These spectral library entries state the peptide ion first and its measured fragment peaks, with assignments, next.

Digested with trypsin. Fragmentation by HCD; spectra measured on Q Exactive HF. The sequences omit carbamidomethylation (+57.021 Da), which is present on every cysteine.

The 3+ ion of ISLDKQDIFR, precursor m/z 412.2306
105.755	3	?
107.046	3	?
120.081	18	immonium F
120.776	4	?
129.102	50	?
136.076	14	?
173.129	100	a2
175.120	22	y1
178.637	4	?
185.594	3	?
201.124	37	b2
208.741	44	?
223.340	4	?
226.119	18	?
244.099	4	?
244.128	23	int(DK)
302.101	16	?
316.151	6	int(SLD)
322.186	19	y2
360.811	4	?
375.233	6	?
395.227	12	?
403.733	30	y6++
435.271	38	y3
450.759	4	?
461.244	36	y7++
517.784	31	y8++
545.341	8	?
550.300	46	y4
552.792	5	y9-NH3++
561.303	86	y9++
590.145	3	?
633.525	4	?
660.358	15	?
661.344	5	?
678.357	70	y5
687.328	5	?
806.454	21	y6
921.479	49	y7
Confidence in the match: confident

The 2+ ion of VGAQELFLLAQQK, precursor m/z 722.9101
101.071	19	immonium Q
120.081	9	immonium F
129.066	6	int(GA)
129.102	21	a2
130.086	9	y1-NH3
136.076	24	?
147.113	30	y1
155.118	9	?
156.089	7	?
157.097	42	b2
157.133	6	int(LA-CO)
183.112	25	?
185.128	19	int(LA)
187.144	40	?
200.103	27	int(AQ)
200.139	100	a3
208.695	42	?
208.720	11	?
215.139	10	?
228.135	62	b3
230.115	6	int(QE-CO)
235.144	9	?
245.161	22	?
257.124	26	int(QQ)
257.157	7	?
258.108	18	int(QE)
258.144	18	y2-NH3
260.197	9	?
275.171	26	y2
285.119	6	?
302.100	19	?
328.198	6	a4
329.144	10	int(AQE)
339.164	7	b4-NH3
356.191	32	b4
371.196	8	?
374.243	6	int(LFL)
385.217	22	y3-H2O
386.163	10	?
386.212	16	?
403.229	22	y3
420.148	8	?
428.286	6	?
457.237	7	y4-NH3
468.211	6	b5-NH3
474.266	97	y4
485.235	18	b5
499.251	7	?
536.349	9	?
587.353	57	y5
598.326	8	b6
600.345	17	y10-H2O++
600.834	6	y10-NH3++
700.438	60	y6
745.392	8	b7
847.508	86	y7
858.470	7	b8
885.460	9	?
960.588	61	y8
1071.574	10	?
1089.631	53	y9
1217.670	9	y10
1303.647	10	?
1345.751	7	y12
Confidence in the match: confident

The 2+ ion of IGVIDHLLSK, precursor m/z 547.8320
101.072	3	?
110.072	6	immonium H
120.081	29	?
129.102	42	y1-H2O
130.086	14	y1-NH3
136.075	5	?
143.118	22	a2
145.097	13	?
147.113	31	y1
157.097	7	int(GV)
171.113	52	b2
173.093	3	?
173.129	14	int(LS-CO)
175.118	4	?
185.165	16	?
200.138	5	?
201.123	3	int(LS)
208.762	35	?
216.134	4	y2-H2O
225.160	18	?
228.134	4	?
233.736	3	?
234.145	52	y2
242.187	4	a3
251.149	11	int(HL)
253.093	3	int(DH)
258.144	4	?
270.181	61	b3
302.076	12	?
347.230	15	y3
355.270	6	?
364.237	4	int(HLL)
366.178	17	int(IDH)
413.246	22	y7++
451.268	5	int(HLLS)
460.314	16	y4
462.778	38	y8++
479.264	25	int(IDHL)
491.290	71	y9++
512.287	4	?
522.263	4	?
544.288	5	?
566.292	4	?
578.330	4	?
592.348	16	?
597.372	39	y5
607.355	5	a6
616.886	3	?
635.353	24	b6
679.380	6	?
691.417	4	?
694.384	4	y6-H2O
712.399	63	y6
748.430	26	b7
807.467	6	y7-H2O
825.485	100	y7
835.465	5	?
861.518	17	b8
868.631	3	?
893.457	5	?
924.555	14	y8
963.564	4	y9-H2O
981.573	70	y9
1065.602	3	?
Confidence in the match: confident

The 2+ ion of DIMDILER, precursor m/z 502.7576
104.053	5	immonium M
139.264	4	?
201.103	5	?
201.123	100	a2
219.428	5	?
229.117	19	b2
237.697	4	?
290.088	4	?
302.084	53	?
330.736	4	?
417.245	21	y3
423.833	9	?
517.155	4	?
530.327	26	y4
572.506	5	?
645.355	29	y5
690.195	4	?
754.463	6	?
776.399	59	y6
Confidence in the match: confident